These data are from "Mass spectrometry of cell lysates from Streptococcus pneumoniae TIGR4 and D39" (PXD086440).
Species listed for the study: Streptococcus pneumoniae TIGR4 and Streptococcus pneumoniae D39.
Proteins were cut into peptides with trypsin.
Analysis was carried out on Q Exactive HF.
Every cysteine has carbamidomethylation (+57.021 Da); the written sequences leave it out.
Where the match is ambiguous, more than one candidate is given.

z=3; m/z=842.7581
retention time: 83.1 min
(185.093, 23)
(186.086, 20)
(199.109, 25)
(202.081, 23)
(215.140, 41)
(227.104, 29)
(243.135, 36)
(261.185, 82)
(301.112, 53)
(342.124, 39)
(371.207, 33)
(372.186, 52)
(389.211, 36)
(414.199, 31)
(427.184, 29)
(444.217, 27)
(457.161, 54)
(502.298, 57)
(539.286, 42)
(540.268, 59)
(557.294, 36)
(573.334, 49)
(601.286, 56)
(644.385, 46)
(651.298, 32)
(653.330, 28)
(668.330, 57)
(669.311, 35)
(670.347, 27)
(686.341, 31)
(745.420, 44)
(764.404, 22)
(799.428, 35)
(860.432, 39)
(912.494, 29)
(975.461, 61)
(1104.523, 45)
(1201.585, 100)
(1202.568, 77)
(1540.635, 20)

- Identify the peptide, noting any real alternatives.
  EISNLEILLGGADPEDDTAALQNK (confident)

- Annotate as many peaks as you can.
  1201.585,y11
975.461,y9
540.268,b5-NH3
502.298,y4
668.330,b6-H2O
601.286,y11²⁺
301.112,internal GGAD
372.186,y3-NH3
573.334,y5
644.385,y6
1104.523,y10
745.420,y7
539.286,b5-H2O
215.140,a2
860.432,y8
557.294,b5
389.211,y3
243.135,b2
669.311,b6-NH3
799.428,b7
371.207,y3-H2O
686.341,b6
227.104,internal PE
427.184,b4-NH3
912.494,b8
444.217,b4
199.109,internal PE-CO
202.081,internal SN
186.086,internal GGA

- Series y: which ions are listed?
  y3, y4, y5, y6, y7, y8, y9, y10 and y11.